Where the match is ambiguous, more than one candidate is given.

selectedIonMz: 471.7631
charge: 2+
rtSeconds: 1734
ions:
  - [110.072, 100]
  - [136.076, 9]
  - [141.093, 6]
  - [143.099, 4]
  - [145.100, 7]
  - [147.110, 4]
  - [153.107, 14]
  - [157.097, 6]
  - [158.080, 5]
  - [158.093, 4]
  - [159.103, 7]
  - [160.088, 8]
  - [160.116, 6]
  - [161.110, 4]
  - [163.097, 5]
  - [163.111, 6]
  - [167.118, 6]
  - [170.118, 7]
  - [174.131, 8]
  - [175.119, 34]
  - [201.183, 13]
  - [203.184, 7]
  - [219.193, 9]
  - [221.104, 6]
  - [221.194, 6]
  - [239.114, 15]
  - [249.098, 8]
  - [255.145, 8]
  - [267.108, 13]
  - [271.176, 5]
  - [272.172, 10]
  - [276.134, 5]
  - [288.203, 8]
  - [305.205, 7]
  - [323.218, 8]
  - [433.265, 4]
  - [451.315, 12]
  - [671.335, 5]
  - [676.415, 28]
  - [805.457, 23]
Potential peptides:
1. HEGAFLIR | almost certain, 98%
Modifications: none; Calculated mass: 941.5083 Da; Explained intensity: 54%; Stretches of unproven order: G3-L6
Peaks accounted for:
110.07 → imm(H)
158.09 → y1-NH3
175.12 → y1
239.11 → a2
249.10 → b2-H2O
267.11 → b2
271.18 → y2-NH3
276.13 → int GAF
288.20 → y2
676.42 → y6
805.46 → y7

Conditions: The material is from Penaeus vannamei. Recorded for this sample: material: hepatopancreas; treatment: white spot syndrome virus infection; time: 12 h post infection. The digestion used trypsin. Instrument for these spectra: Q Exactive HF.